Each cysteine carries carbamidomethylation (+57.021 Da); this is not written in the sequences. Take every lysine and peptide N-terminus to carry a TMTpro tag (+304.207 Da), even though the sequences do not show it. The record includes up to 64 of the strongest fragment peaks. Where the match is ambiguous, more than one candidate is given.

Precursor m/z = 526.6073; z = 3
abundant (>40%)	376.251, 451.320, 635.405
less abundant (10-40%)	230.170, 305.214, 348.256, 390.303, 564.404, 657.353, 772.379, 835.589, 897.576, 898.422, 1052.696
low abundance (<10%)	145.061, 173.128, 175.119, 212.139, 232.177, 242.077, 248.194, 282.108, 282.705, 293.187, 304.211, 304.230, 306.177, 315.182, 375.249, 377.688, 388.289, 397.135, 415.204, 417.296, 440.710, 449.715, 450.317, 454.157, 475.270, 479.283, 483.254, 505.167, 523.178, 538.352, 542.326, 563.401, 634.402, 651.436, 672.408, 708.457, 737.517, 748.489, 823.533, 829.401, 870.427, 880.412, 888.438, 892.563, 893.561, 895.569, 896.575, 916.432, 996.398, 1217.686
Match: APS(+79.97)DDGSLK
Confidence in the match: 0.99
Not ruled out: none close
Molecular formula: C52[13C]14H111N12[15N]4O25P
Monoisotopic mass: 1576.7995 Da
Bond coverage: 5 of 8
Protein: Unconventional myosin-XVIIIa (Myo18a, Q9JMH9)
Protein's organism: Mus musculus
Precursor neutral mass: 1576.800 Da
Stretches of unproven order: P2-D5
Marked peaks: 145.061 -> internal GS, 282.705 -> y_2(2+), 305.214 -> tag ion, 348.256 -> a_1, 376.251 -> b_1, 451.320 -> y_1, 542.326 -> b_3-98, 564.404 -> y_2, 651.436 -> y_3, 657.353 -> b_4-98, 708.457 -> y_4, 772.379 -> b_5-98, 829.401 -> b_6-98, 916.432 -> b_7-98, 996.398 -> b_7-18

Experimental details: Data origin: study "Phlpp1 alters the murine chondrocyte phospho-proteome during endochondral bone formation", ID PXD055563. The sample comes from Mus musculus. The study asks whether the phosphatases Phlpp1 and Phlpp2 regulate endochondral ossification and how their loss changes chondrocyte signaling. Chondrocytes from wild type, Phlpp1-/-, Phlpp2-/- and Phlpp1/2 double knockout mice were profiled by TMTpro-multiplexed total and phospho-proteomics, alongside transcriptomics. Recorded for this sample: material: chondrocytes; extract: phosphopeptide enriched (Fe-NTA); fraction: 03. The peptides come from proteins digested with trypsin. Mass spectrometer: Orbitrap Fusion Lumos.